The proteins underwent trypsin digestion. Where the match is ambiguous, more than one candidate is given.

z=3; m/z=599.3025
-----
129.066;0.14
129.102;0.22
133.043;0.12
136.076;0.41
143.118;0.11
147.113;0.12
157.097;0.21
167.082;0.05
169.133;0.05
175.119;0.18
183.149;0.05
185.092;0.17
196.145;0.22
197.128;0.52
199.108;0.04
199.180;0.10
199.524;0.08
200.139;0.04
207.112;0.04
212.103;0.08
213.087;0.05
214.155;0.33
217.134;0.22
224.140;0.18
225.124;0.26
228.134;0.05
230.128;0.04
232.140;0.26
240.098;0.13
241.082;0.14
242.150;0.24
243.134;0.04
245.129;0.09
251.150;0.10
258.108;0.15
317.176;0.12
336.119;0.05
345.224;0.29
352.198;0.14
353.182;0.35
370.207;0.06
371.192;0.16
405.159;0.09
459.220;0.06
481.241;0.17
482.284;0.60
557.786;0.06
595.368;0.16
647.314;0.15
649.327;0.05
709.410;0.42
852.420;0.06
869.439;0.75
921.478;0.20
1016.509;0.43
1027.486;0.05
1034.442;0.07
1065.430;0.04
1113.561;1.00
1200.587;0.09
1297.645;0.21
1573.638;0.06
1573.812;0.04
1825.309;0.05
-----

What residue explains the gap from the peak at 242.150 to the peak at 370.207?
Taking the difference yields 128.057, in agreement with glutamine (Q), residue mass 128.059.

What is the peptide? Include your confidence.
QLQEPSPFC[Carbamidomethyl]NIHLGR (0.99)

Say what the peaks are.
1113.56 [y9], 869.44 [y7], 482.28 [y4], 1016.51 [y8], 709.41 [y6], 353.18 [b3-NH3], 214.16 [a2], 345.22 [y3], 232.14 [y2], 225.12 [b2-NH3], 242.15 [b2], 217.13 [PF-CO internal], 157.10 [PS-CO internal], 1297.65 [y11], 224.14 [b2-H2O], 175.12 [y1], 481.24 [b4-H2O], 185.09 [PS internal], 371.19 [LQE internal], 595.37 [y5], 258.11 [QE internal], 352.20 [b3-H2O], 240.10 [QE-H2O internal], 133.04 [immonium C(cam)], 251.15 [IH internal], 1200.59 [y10], 405.16 [PFC[Carbamidomethyl] internal], 245.13 [PF internal], 852.42 [y7-NH3], 370.21 [b3], 649.33 [y11++], 228.13 [NI internal], 167.08 [PS-H2O internal], 200.14 [NI-CO internal]

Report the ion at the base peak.
The ion at m/z 1113.561 is y9, corresponding to the last 9 residues (PFCNIHLGR), charge 1+.

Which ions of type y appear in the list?
y1, y2, y3, y4, y5, y6, y7, y8, y9, y10 and y11.